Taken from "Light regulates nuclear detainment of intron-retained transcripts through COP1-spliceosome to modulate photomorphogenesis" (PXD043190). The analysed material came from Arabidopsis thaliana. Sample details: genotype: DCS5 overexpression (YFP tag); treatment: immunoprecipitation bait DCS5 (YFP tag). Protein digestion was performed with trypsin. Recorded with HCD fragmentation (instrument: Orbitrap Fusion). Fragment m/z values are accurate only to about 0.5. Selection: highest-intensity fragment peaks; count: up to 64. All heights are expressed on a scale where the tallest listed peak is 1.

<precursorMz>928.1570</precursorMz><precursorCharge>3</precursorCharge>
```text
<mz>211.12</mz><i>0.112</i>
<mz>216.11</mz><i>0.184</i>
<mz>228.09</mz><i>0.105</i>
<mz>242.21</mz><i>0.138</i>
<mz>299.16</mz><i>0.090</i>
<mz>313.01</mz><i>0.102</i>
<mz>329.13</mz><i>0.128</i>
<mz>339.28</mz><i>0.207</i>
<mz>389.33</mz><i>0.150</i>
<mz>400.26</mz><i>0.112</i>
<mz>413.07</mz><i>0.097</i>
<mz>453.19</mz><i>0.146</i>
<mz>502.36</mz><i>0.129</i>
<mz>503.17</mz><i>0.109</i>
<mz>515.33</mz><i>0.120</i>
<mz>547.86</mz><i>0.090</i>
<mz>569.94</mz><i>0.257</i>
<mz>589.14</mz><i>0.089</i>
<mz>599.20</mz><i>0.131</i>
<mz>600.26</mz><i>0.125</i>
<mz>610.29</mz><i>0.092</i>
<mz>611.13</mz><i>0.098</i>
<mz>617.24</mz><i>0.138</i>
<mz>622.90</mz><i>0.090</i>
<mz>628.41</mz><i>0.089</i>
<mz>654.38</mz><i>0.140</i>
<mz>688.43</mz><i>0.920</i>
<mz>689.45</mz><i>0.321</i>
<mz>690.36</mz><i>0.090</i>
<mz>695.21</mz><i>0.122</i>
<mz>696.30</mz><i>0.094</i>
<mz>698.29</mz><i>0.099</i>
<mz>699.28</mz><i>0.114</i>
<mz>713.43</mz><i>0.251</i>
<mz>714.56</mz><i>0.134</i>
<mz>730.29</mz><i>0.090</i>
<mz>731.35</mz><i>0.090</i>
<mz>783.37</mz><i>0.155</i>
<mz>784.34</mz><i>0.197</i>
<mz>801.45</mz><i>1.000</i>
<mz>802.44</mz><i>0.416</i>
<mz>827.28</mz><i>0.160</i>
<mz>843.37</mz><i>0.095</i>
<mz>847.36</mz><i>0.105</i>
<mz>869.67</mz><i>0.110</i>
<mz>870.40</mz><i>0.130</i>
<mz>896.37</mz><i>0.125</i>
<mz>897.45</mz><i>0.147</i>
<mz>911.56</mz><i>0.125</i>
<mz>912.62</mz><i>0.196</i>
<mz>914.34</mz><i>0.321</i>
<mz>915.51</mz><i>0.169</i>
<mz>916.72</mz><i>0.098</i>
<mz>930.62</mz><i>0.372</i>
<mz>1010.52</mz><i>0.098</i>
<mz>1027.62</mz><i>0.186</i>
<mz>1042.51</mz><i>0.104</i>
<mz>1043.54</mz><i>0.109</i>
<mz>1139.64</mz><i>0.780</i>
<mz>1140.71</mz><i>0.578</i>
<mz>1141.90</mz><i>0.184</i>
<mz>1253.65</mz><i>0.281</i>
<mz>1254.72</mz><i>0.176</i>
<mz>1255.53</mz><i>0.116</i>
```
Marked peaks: 389.33 = y3, 502.36 = y4, 688.43 = y6, 1042.51 = y9, 1139.64 = y10, 1253.65 = y11, 299.16 = b3, 400.26 = b4, 515.33 = b5, 730.29 = b7, 914.34 = b9, 1027.62 = b10, 911.56 = y8-H2O, 896.37 = b9-H2O, 897.45 = b9-NH3, 1010.52 = b10-NH3, 783.37 = b8-H2O or y7-H2O, 784.34 = b8-NH3 or y7-NH3, 801.45 = y7 or b8, 689.45 = y6 13C, 915.51 = b9 13C, 1140.71 = y10 13C, 1254.72 = y11 13C
Match: AINTDSQALLQSSAENPLQIGELLTR, 0.99
Modifications: none | Chemical formula: C118H200N34O43 | Theoretical neutral mass: 2781.4509 Da | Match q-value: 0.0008 | Source protein: Cell division protein FtsZ homolog 1, chloroplastic (FTSZ1, Q42545) | Species: Arabidopsis thaliana | Measured neutral mass: 2781.449 Da | Termini: one end was not made by the enzyme